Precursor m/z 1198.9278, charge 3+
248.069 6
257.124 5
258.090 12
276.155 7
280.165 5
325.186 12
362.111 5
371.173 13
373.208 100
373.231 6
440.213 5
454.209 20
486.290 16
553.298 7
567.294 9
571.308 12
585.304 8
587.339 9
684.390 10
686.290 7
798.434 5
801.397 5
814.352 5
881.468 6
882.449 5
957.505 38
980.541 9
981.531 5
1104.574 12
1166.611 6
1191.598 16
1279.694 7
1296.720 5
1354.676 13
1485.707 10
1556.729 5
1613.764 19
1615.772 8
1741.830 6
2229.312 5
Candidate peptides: {"LTEQVLNTVQGISC[Carbamidomethyl]NPVQGAMYSFPC[Carbamidomethyl]ITIPEK": 0.99}
Mods: carbamidomethylation on C14 and carbamidomethylation on C26
Elemental formula: C157H252N40O50S3
Intensity explained: 84%
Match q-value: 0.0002
Stretches of unproven order: L1-V5, T8-I12, S13-V17, P25-I27, E31-K32
Peak identities:
248.069 6 SC[Carbamidomethyl] internal
257.124 5 QGA internal
258.090 12 PC[Carbamidomethyl] internal
276.155 7 y2
280.165 5 unassigned
325.186 12 PVQ internal
362.111 5 SC[Carbamidomethyl]N internal
371.173 13 PC[Carbamidomethyl]I internal
373.208 100 y3
373.231 6 unassigned
440.213 5 unassigned
454.209 20 unassigned
486.290 16 y4
553.298 7 b5-H2O
567.294 9 unassigned
571.308 12 b5
585.304 8 PC[Carbamidomethyl]ITI internal
587.339 9 y5
684.390 10 b6
686.290 7 unassigned
798.434 5 b7
801.397 5 unassigned
814.352 5 unassigned
881.468 6 b8-H2O
882.449 5 b8-NH3
957.505 38 y8
980.541 9 b9-H2O
981.531 5 b9-NH3
1104.574 12 y9
1166.611 6 b11-NH3
1191.598 16 y10
1279.694 7 b12-NH3
1296.720 5 b12
1354.676 13 y11
1485.707 10 y12
1556.729 5 y13
1613.764 19 y14
1615.772 8 unassigned
1741.830 6 y15
2229.312 5 unassigned

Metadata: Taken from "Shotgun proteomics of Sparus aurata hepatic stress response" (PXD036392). Sample: Sparus aurata. Label-free shotgun proteomics of gilthead seabream liver to characterise the hepatic stress response. Three separate trials (overcrowding, repeated net handling with air exposure, and hypoxia) each compared a control group with a challenged group in triplicate tanks, with two fish sampled per tank. The sample: material: liver; trial: net handling; time: 45 days. Digestion enzyme: trypsin. Mass spectrometer: Q Exactive.